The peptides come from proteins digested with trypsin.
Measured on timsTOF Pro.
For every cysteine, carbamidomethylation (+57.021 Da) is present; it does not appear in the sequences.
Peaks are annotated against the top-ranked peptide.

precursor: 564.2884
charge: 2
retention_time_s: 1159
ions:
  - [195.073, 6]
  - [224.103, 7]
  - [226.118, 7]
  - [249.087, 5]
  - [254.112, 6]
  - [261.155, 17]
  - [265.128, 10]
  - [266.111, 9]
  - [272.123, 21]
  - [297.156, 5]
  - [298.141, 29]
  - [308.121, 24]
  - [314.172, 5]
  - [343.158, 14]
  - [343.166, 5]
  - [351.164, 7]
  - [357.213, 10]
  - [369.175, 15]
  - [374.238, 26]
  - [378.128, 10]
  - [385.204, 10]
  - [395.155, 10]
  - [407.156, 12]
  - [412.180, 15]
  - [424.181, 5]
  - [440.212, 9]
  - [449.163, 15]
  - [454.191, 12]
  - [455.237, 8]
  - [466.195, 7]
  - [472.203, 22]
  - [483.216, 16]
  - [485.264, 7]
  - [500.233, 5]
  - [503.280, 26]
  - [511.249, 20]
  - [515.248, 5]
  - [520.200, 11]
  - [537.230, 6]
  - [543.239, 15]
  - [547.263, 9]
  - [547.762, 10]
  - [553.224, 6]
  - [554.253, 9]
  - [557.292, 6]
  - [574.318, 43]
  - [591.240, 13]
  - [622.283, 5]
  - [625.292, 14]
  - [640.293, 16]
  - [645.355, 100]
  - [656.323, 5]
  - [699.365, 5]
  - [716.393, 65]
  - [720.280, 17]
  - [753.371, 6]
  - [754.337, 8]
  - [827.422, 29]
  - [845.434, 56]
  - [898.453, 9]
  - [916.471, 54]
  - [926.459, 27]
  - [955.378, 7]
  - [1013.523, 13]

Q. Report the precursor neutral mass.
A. The m/z less the proton mass (1.00728), all multiplied by 2, is 1126.562 Da.

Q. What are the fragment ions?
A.
261.16 y2 +NK
374.24 y3 +I
503.28 y4 +E
574.32 y5 +A
645.36 y6 +A
716.39 y7 +A
845.43 y8 +E
916.47 y9 +A
1013.52 y10 +P
412.18 b4
483.22 b5 +A
554.25 b6 +A
625.29 b7 +A
754.34 b8 +E
357.21 y3-NH3
557.29 y5-NH3
314.17 y6-H2O^2
699.37 y7-NH3
827.42 y8-H2O
898.45 y9-H2O
195.07 b2-NH3
265.13 b3-H2O
266.11 b3-NH3
395.16 b4-NH3
466.20 b5-NH3
537.23 b6-NH3
254.11 internal-AEA-H2O
272.12 internal-AEA
298.14 internal-PAE
343.16 internal-AEAA
369.18 internal-PAEA
385.20 internal-AAEI
440.21 internal-PAEAA
511.25 internal-PAEAAA

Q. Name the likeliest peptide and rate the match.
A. NPAEAAAEINK 0.99